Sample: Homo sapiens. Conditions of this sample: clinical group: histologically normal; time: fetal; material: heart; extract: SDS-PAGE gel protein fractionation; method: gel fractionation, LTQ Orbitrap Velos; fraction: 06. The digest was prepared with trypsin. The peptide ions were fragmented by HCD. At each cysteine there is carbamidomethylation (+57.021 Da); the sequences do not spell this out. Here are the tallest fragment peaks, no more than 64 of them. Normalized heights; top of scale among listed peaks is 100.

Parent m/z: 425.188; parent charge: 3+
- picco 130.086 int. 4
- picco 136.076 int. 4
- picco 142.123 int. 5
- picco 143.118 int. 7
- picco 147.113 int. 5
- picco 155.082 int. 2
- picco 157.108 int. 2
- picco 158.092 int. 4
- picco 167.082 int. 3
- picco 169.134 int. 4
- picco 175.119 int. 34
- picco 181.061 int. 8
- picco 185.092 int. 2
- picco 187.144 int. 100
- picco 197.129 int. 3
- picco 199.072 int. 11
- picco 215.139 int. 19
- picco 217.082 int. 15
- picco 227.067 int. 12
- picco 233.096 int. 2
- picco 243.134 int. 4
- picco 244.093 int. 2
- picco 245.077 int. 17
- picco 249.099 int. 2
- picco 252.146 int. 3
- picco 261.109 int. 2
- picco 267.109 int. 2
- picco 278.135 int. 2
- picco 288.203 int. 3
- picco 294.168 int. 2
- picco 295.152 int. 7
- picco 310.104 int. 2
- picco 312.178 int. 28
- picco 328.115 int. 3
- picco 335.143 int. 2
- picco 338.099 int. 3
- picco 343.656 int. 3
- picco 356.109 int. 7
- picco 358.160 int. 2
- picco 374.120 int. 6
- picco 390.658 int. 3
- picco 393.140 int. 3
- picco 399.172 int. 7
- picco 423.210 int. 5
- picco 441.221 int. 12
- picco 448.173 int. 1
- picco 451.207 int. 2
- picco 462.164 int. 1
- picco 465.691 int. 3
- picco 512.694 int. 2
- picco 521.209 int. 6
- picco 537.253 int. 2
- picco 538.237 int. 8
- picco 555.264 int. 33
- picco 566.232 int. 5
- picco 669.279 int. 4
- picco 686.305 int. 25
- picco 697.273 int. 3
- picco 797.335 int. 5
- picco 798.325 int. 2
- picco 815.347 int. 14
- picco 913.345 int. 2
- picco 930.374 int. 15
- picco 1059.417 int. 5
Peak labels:
157.108: y1-18
158.092: y1-17
175.119: y1
187.144: a2
197.129: b2-18
215.139: b2
217.082: internal ED-28
227.067: internal ED-18
243.134: internal LE
244.093: internal NE
245.077: internal ED
249.099: internal EH-18
267.109: internal EH
278.135: y4^2
294.168: y2-18
295.152: y2-17
312.178: y2
335.143: y5-17^2
343.656: y5^2
356.109: internal EDQ[Deamidated]-18
358.160: internal LED
374.120: internal EDQ[Deamidated]
399.172: y6-18^2
423.210: y3-18
441.221: y3
465.691: y7^2
521.209: y8-18^2
537.253: y4-18
538.237: y4-17
555.264: y4
669.279: y5-17
686.305: y5
797.335: y6-18
798.325: y6-17
815.347: y6
913.345: y7-17
930.374: y7
1059.417: y8
Peptide call: TLEDQ[Deamidated]MNEHR
Estimated probability: 0.99
Not ruled out: none close
Molecular formula: C50H80N16O21S | Calculated mass: 1272.5405 Da | Matched intensity: 82% | Protein match: Myosin-7 (MYH7, P12883) | Residues: 1251-1260 | Taxon: Homo sapiens | Order taken from the database: T1-L2